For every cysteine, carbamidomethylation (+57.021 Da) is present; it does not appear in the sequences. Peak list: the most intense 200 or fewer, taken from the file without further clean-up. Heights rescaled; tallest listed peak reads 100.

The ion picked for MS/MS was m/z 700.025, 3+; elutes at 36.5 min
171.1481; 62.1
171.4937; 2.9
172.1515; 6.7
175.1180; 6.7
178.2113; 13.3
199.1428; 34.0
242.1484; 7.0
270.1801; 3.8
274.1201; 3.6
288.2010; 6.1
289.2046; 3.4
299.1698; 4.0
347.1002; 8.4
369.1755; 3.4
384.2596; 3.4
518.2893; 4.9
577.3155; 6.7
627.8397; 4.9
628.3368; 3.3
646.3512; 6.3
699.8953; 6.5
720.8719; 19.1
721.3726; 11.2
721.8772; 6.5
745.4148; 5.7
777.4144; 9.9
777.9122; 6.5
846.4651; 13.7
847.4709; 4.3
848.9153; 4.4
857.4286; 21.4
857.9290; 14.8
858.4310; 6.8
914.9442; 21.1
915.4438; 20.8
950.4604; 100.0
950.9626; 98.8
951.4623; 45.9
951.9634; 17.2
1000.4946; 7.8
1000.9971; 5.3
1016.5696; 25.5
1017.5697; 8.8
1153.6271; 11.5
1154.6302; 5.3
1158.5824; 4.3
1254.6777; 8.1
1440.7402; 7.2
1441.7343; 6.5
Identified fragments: 171.15 a2 | 172.15 a2 isotope | 175.12 y1 | 199.14 b2 | 270.18 b3 | 274.12 internal CL | 288.20 y2 | 347.10 internal ADC | 518.29 y4 | 577.32 y10++ | 627.84 y11++ | 628.34 y11++ isotope | 646.35 y5 | 720.87 y13++ | 721.37 y13++ isotope | 721.88 y13++ 2nd isotope | 745.41 y6 | 777.41 y14++ | 777.91 y14++ isotope | 846.47 y7 | 847.47 y7 isotope | 848.92 y15-NH3++ | 857.43 y15++ | 857.93 y15++ isotope | 858.43 y15++ 2nd isotope | 914.94 y16++ | 915.44 y16++ isotope | 950.46 y17++ | 950.96 y17++ isotope | 951.46 y17++ 2nd isotope | 951.96 y17++ 3rd isotope | 1016.57 y9 | 1017.57 y9 isotope | 1153.63 y10 | 1154.63 y10 isotope | 1254.68 y11 | 1440.74 y13 | 1441.73 y13 isotope
Ranked matches:
  VVADCLGETHGLTVQTEIR (99%)
Chemical formula: C88H148N26O31S | Calculated monoisotopic mass: 2097.0525 Da | Share of listed intensity explained: 91% | Bond coverage: 14 of 18 | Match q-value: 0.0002 | From protein: Universal stress protein MSMEG_3950/MSMEI_3859 (MSMEG_3950, A0QZA1) | Precursor neutral mass: 2097.053 Da | Order taken from the database: G7-E8, G11-L12, T16-E17

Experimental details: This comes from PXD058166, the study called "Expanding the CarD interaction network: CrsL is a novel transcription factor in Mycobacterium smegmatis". The sample comes from Mycolicibacterium smegmatis. The sample: material: cells; genotype: CarD-FLAG; treatment: anhydrotetracycline induction; dose: 1 ng/mL anhydrotetracycline; time: stationary phase (24 h); medium: Middlebrook 7H9 with 0.2% glycerol and 0.05% Tween 80; extract: anti-FLAG immunoprecipitation eluate. Protease: trypsin. The instrument was Orbitrap Fusion Lumos, and the fragmentation method was HCD.